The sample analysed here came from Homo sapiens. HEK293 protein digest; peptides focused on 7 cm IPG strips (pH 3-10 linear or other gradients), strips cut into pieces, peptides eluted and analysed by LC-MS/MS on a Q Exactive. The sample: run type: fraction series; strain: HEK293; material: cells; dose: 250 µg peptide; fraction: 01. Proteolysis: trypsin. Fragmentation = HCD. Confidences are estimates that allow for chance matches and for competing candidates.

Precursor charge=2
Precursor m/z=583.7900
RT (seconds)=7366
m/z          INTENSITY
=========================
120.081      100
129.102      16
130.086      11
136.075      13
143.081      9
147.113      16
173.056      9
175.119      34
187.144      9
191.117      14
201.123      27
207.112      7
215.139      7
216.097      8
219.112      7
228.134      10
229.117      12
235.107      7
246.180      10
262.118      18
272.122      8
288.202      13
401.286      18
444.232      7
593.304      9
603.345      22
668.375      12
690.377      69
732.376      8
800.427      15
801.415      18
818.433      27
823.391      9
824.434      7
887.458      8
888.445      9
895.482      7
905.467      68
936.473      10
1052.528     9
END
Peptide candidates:
- [Carbamyl]-AFSQSSDLIR (very strong)
Molecular formula: C49H79N15O18
Intensity explained: 71%
Protein: Zinc finger protein 768 (ZNF768, Q9H5H4)
Location: 521-530
Protein's organism: Homo sapiens
Interpreted peaks: 175.119 -> y(1) +R, 288.202 -> y(2) +I, 401.286 -> y(3) +L, 603.345 -> y(5) +SD, 690.377 -> y(6) +S, 818.433 -> y(7) +Q, 905.467 -> y(8) +S, 1052.528 -> y(9) +F, 262.118 -> b(2) +[Carbamyl]-AF, 800.427 -> y(7)-H2O, 801.415 -> y(7)-NH3, 887.458 -> y(8)-H2O, 888.445 -> y(8)-NH3, 444.232 -> y(8)-H2O 2+, 201.123 -> internal DL-CO, 207.112 -> internal FS-CO, 216.097 -> internal SQ, 229.117 -> internal DL, 235.107 -> internal FS, 120.081 -> F immonium